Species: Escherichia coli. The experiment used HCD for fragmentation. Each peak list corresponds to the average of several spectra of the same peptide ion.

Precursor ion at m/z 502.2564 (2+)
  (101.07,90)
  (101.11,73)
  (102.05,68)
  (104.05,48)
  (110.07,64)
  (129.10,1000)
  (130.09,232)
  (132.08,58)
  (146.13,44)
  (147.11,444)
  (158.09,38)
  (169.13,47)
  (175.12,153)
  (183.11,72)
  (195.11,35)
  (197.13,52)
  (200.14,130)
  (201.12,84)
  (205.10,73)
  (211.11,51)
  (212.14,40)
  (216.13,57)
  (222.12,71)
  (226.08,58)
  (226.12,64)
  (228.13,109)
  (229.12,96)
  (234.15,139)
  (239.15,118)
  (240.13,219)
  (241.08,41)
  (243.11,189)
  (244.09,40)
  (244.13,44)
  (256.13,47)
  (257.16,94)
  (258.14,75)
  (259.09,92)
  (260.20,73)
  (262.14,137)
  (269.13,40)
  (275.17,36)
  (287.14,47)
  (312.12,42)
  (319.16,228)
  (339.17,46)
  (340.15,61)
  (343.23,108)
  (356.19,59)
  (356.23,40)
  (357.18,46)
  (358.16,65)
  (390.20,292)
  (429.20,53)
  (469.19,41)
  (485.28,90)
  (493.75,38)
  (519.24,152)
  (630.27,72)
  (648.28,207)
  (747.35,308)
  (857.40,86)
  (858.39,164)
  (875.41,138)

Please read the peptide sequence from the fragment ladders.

The precursor sits at m/z 502.2564 with charge 2+, so the neutral mass is 1002.498 Da.

Stepping through the y ions from the C-terminus, beginning from water plus a proton (19.018):
y1 147.11: +128.09 = K
y2 262.14: +115.03 = D
y3 319.16: +57.02 = G
y4 390.20: +71.04 = A
y5 519.24: +129.04 = E
y6 648.28: +129.04 = E
y7 747.35: +99.07 = V
y8 875.41: +128.06 = Q
Subtracting the last y ion from MH+: 128.10 = K

b ladder, starting at 1.007 for a proton, read from the N-terminus:
b2 257.16: +256.15 = a mass that would fit K + Q
b3 356.23: +99.07 = V
b 857.40: +501.17 = a gap, not read here
The gap from the last b ion to the whole peptide (MH+, less water) is 128.09, which corresponds to K

Answer: the peptide is KQVEEAGDK, with calculated mass 1002.498 Da.

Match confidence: confident, 99%
Assigned peaks:
- imm(Q), 101.07
- a1, 101.11
- imm(E), 102.05
- y1-H2O, 129.10
- y1-NH3, 130.09
- y1, 147.11
- internal QV-CO, 200.14
- internal VE-CO, 201.12
- internal VE-H2O, 211.11
- internal QV, 228.13
- internal VE, 229.12
- b2-H2O, 239.15
- b2-NH3, 240.13
- internal EE-H2O, 241.08
- internal AGD, 244.09
- y2-H2O, 244.13
- b2, 257.16
- internal EE, 259.09
- y2, 262.14
- y3, 319.16
- internal QVE-H2O, 339.17
- internal VEE-H2O, 340.15
- b3, 356.23
- internal QVE, 357.18
- internal VEE, 358.16
- y4, 390.20
- b8^2, 429.20
- parent-NH3^2, 493.75
- y5, 519.24
- y6-H2O, 630.27
- y6, 648.28
- y7, 747.35
- b8, 857.40
- y8-NH3, 858.39
- y8, 875.41